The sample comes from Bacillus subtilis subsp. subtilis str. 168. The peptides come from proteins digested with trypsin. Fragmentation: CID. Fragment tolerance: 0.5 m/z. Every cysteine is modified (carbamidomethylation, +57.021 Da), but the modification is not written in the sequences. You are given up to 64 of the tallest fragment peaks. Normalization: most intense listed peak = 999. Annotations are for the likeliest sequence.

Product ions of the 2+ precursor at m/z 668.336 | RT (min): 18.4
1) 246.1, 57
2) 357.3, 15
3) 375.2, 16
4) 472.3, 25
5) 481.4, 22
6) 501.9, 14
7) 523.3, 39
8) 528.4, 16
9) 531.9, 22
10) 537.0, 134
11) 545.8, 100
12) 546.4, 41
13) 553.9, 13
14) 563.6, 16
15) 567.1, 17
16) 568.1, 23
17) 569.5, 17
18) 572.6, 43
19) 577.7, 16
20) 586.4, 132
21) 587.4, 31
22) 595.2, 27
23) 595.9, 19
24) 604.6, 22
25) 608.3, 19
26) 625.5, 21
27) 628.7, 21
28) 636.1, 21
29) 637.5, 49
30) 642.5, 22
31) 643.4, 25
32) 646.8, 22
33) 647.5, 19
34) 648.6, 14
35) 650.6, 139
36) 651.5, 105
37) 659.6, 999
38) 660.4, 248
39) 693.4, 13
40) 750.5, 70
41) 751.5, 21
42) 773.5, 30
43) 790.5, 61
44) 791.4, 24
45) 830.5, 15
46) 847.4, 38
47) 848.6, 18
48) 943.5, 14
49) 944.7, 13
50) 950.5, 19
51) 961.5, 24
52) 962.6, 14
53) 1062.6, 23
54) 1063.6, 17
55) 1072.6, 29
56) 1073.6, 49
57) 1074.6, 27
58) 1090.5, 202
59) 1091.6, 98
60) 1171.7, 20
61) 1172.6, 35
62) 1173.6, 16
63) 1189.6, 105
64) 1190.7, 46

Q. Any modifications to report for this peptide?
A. Nope.

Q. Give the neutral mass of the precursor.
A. Multiplying (m/z − 1.00728) by 2 gives a neutral mass of 1334.657 Da.

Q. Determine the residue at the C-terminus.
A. Lysine (K)

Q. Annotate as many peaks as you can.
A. 659.6 -> prec-H2O^2, 1090.5 -> b10, 537.0 -> b10-H2O^2, 586.4 -> b5, 1189.6 -> b11, 545.8 -> b10^2, 1091.6 -> b10 M+1, 750.5 -> y7, 790.5 -> b7, 246.1 -> y2, 1073.6 -> b10-NH3, 546.4 -> y5, 847.4 -> b8, 1172.6 -> b11-NH3, 587.4 -> b5 M+1, 773.5 -> b7-NH3, 1072.6 -> b10-H2O, 1074.6 -> b10-NH3 M+1, 643.4 -> b6, 472.3 -> y4-NH3, 961.5 -> b9, 791.4 -> b7 M+1, 1062.6 -> a10, 625.5 -> b6-H2O, 751.5 -> y7 M+1, 1171.7 -> b11-H2O, 848.6 -> b8 M+1, 1173.6 -> b11-NH3 M+1, 962.6 -> b9 M+1

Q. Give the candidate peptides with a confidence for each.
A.
1. QTRAEGFGNEVK, probability 99%

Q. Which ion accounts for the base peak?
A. m/z 659.6 is assigned as prec-H2O^2, that is, the whole peptide after loss of water.

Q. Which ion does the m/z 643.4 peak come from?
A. You are looking at b6 at m/z 643.4, which corresponds to the first 6 residues (QTRAEG), charge 1+.

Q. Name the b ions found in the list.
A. b5, b6, b7, b8, b9, b10 and b11.

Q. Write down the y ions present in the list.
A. y2, y5 and y7.